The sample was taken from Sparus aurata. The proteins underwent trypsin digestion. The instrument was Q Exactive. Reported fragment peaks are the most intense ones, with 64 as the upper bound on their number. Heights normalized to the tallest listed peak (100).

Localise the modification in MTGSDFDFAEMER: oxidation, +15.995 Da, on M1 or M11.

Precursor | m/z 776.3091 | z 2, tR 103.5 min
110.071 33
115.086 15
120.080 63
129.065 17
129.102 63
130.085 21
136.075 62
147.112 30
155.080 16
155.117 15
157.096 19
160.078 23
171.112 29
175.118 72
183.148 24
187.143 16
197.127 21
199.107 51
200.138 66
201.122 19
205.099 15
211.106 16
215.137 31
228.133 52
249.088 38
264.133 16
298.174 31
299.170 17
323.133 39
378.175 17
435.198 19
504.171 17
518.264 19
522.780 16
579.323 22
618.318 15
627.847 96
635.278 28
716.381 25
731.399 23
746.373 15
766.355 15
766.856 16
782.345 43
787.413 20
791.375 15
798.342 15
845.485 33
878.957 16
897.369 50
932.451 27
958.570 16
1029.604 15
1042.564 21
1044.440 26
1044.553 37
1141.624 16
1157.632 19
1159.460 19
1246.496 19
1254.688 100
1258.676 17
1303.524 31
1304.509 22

The site is M1: M(ox)TGSDFDFAEMER. With the modification on M1 there is a fit to b2 at 249.088, y6 at 782.345 and y7 at 897.369; with it on M11 there is not.

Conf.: confident, 99%
Assignments: y1 = 175.12, y3 = 435.20, y5 = 635.28, y6 = 782.35, y7 = 897.37, y8 = 1044.44, y9 = 1159.46, y10 = 1246.50, y11 = 1303.52, b2 = 249.09, immonium F = 120.08